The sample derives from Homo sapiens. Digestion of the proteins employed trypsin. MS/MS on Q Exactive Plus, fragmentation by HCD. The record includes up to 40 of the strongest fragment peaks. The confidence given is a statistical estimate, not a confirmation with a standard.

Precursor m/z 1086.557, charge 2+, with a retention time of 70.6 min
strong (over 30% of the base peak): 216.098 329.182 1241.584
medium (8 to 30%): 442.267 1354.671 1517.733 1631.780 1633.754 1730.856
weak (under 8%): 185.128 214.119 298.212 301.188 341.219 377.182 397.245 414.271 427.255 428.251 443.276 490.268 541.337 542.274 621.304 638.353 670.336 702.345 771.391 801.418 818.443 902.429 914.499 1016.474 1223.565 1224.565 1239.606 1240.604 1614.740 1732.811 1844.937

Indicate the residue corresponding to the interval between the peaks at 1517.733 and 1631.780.
Subtraction gives 114.047, which matches the residue mass of asparagine (N) (114.043).

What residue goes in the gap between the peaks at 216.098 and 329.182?
Taking the difference yields 113.084, in agreement with leucine or isoleucine (L/I), residue mass 113.084.

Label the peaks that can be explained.
185.128 = y1; 214.119 = int. VN; 216.098 = b2; 298.212 = y2; 301.188 = a3; 329.182 = b3; 341.219 = int. NLI; 377.182 = int. VNY; 414.271 = a4; 427.255 = y3; 442.267 = b4; 490.268 = int. IVNY; 541.337 = b5; 638.353 = b6-NH3; 670.336 = y5; 771.391 = y6; 801.418 = b7-NH3; 818.443 = b7; 902.429 = y7; 914.499 = b8-NH3; 1016.474 = y8; 1223.565 = y10-H2O; 1224.565 = y10-NH3; 1241.584 = y10; 1354.671 = y11; 1517.733 = y12; 1614.740 = y13-NH3; 1631.780 = y13; 1730.856 = y14

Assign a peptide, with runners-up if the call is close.
TNLIVNYLPQNMTQDELR[+10.0083], 0.99

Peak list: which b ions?
b2, b3, b4, b5 and b7.

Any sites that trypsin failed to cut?
No.

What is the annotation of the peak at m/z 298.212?
mz=298.212; ion=y2; description=the last 2 residues (LR), charge 1+